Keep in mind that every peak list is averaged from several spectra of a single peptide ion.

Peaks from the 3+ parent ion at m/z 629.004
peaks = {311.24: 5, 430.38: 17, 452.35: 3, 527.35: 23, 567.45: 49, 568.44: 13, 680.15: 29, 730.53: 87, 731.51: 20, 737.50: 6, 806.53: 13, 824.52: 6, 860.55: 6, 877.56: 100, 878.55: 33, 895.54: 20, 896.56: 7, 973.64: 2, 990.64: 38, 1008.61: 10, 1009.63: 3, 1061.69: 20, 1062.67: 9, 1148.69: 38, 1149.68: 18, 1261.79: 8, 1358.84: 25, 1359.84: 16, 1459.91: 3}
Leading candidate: PAEQTPLSALFYAHLAR
Posterior probability: 99%
Modifications: none
Elemental formula: C87H133N23O24
Monoisotopic mass: 1883.9894 Da
Matched intensity: 96%
Stretches of unproven order: P1-Q4, A13-R17
Ions assigned: 527.35 b_5, 567.45 y_5, 568.44 y_5 iso1, 680.15 y_12^2, 730.53 y_6, 731.51 y_6 iso1, 737.50 b_7, 806.53 b_8-H2O, 824.52 b_8, 860.55 y_7-NH3, 877.56 y_7, 878.55 y_7 iso1, 895.54 b_9, 896.56 b_9 iso1, 973.64 y_8-NH3, 990.64 y_8, 1008.61 b_10, 1009.63 b_10 iso1, 1061.69 y_9, 1062.67 y_9 iso1, 1148.69 y_10, 1149.68 y_10 iso1, 1261.79 y_11, 1358.84 y_12, 1359.84 y_12 iso1, 1459.91 y_13

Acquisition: The biological material was derived from Zea mays. Peptide fragmentation: HCD. Fragments were measured at unit resolution, so match them within 0.5 m/z.